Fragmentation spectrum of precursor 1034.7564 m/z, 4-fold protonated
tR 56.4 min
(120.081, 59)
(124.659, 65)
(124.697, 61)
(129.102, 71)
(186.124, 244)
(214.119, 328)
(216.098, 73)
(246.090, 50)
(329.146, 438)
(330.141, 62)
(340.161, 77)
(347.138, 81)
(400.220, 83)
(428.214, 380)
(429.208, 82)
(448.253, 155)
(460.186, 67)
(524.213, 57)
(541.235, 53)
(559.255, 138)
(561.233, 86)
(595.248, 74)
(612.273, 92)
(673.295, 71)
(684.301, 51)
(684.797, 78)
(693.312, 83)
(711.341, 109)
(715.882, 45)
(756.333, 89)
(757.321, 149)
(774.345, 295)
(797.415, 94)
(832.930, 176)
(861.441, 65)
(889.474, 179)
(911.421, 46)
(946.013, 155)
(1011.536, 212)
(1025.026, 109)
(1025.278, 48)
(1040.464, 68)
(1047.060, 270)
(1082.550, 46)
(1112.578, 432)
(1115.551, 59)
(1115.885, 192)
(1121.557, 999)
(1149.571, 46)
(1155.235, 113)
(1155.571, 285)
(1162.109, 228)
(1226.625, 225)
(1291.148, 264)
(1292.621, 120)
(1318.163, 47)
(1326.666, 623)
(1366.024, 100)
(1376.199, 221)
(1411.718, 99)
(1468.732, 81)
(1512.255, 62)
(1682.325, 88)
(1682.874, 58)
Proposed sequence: NVDVMNTPGANSNAVAEEVMAMILAYYRHIVQADATTR
Certainty: high, 99%
PTMs: none
Monoisotopic mass: 4134.9925 Da
Precursor error: +1.0 ppm
Matched intensity: 80%
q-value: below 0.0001
Source protein: D-3-phosphoglycerate dehydrogenase (Amuc_0705, B2UQ07)
Residues whose order the peaks leave open: N1-V2, P8-N11, Y27-I30, V31-D34, A35-R38
Ion assignments:
186.124  a2
214.119  b2
216.098  int(NT)
246.090  int(MN)
329.146  b3
330.141  int(GANS)
340.161  int(PGAN)
347.138  int(MNT)
400.220  a4
428.214  b4
448.253  y4
460.186  int(DVMN)
541.235  int(PGANSN)
559.255  b5
673.295  b6
715.882  y12²⁺
756.333  b7-H2O
757.321  b7-NH3
774.345  b7
797.415  y13²⁺
832.930  y14²⁺
861.441  y8
889.474  y15²⁺
946.013  y16²⁺
1011.536  y17²⁺
1047.060  y18²⁺
1112.578  y19²⁺
1121.557  y31³⁺
1155.235  y32³⁺
1155.571  y32³⁺ M+1
1162.109  y20²⁺
1226.625  y21²⁺
1291.148  y22²⁺
1318.163  y23-NH3²⁺
1326.666  y23²⁺
1376.199  y24²⁺
1411.718  y25²⁺
1468.732  y26²⁺
1512.255  y27²⁺

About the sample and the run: Taxon: Akkermansia muciniphila ATCC BAA-835. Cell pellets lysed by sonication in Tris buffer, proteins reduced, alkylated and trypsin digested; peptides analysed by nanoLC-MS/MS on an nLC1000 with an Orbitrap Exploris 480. Conditions of this sample: strain: MucT (ATCC BAA-835); material: cells; medium: basal medium; treatment: vehicle control; time: 21 h. The peptides result from digestion with trypsin. Fragment spectra were generated by HCD and measured on Orbitrap Exploris 480.